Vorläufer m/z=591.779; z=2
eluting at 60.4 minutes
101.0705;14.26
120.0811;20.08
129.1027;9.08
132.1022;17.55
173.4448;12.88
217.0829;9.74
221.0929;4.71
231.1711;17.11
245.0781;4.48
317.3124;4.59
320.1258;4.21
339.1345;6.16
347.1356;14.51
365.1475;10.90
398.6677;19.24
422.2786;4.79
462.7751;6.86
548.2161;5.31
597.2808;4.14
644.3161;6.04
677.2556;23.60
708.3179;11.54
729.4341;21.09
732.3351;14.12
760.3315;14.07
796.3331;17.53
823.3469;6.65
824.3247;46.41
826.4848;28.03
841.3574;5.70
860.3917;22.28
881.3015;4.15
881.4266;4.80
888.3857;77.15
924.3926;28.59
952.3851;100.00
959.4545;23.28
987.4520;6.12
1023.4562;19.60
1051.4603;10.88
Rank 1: DEM(+15.99)REFQVI [99%]
Mods: oxidation on M3 | Chemical formula: C50H79N13O18S | Theoretical neutral mass: 1181.5387 Da | Share of listed intensity explained: 64% | Backbone bonds with an ion: 6 of 8 | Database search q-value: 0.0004 | Protein match: Vasculin (GPBP1, Q86WP2) | Taxon: Homo sapiens
Fragment annotation: 101.0705 -> immonium Q; 120.0811 -> immonium F; 132.1022 -> y1; 217.0829 -> a2; 231.1711 -> y2; 245.0781 -> b2; 339.1345 -> b5^2+; 548.2161 -> b4; 677.2556 -> b5; 760.3315 -> b6-64; 796.3331 -> a6; 824.3247 -> b6; 888.3857 -> b7-64; 924.3926 -> a7; 952.3851 -> b7; 987.4520 -> b8-64; 1023.4562 -> a8; 1051.4603 -> b8

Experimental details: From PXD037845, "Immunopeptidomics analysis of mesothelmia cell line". Organism of origin: Homo sapiens. Protease treatment was omitted before the peptides were measured. The experiment used Orbitrap Fusion as its mass spectrometer.